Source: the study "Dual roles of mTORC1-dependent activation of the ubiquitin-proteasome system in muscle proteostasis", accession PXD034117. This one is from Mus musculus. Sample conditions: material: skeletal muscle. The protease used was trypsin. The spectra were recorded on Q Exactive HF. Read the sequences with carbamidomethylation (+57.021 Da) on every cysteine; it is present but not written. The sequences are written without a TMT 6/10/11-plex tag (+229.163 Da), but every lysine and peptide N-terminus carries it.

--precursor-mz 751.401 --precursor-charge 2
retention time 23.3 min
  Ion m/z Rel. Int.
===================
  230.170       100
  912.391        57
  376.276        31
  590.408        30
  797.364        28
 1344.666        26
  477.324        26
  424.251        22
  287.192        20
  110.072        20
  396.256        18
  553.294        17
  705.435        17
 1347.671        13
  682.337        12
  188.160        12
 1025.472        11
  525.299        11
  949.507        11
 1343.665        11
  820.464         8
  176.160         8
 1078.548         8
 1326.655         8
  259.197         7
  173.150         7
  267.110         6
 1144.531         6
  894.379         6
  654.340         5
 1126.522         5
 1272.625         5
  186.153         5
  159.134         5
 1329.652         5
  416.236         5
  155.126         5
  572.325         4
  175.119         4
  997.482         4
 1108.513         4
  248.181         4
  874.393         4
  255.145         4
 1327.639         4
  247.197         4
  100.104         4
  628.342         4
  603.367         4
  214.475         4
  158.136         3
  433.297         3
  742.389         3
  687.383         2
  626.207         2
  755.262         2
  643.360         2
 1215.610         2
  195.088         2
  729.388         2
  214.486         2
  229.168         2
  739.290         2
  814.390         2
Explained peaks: H immonium (110.072); cleaved tag (230.170); a1 (259.197); internal HE (267.110); b1 (287.192); y1 (376.276); a2 (396.256); b2 (424.251); y2 (477.324); a3 (525.299); b3 (553.294); y3 (590.408); a4 (654.340); b4 (682.337); y4 (705.435); prec-18^2 (742.389); b5 (797.364); y5 (820.464); b6-18 (894.379); b6 (912.391); y6 (949.507); a7 (997.482); b7 (1025.472); y7 (1078.548); b8-18 (1108.513); b8 (1126.522); y8 (1215.610)
Proposed peptide: GHEEDDITK
Certainty: high, 99%
Modifications: only the fixed ones
Molecular formula: C58[13C]8H106N14[15N]2O23
Theoretical neutral mass: 1500.7826 Da
Explained intensity: 72%
Bond coverage: 8 of 8
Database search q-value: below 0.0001
Protein: Wolframin (Wfs1, P56695)
Organism: Mus musculus
Precursor neutral mass: 1500.787 Da
Order not shown by the fragments: none